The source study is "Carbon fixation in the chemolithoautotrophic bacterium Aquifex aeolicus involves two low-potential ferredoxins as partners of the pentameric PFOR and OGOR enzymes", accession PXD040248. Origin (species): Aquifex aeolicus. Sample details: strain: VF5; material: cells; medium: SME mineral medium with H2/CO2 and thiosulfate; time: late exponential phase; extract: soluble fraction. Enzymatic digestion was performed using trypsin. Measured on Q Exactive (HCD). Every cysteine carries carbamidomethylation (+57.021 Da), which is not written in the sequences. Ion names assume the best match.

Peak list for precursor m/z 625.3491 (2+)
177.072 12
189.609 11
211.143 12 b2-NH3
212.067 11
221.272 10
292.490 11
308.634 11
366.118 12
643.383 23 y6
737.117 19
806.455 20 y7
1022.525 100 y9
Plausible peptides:
- KVSEYAVLNAR, 90%
Molecular formula: C55H92N16O17; Theoretical neutral mass: 1248.6826 Da; Bonds covered: 3 of 10; Protein: Probable glycine dehydrogenase (decarboxylating) subunit 2 (gcvPB, O67740); Location: 344-354; Protein's organism: Aquifex aeolicus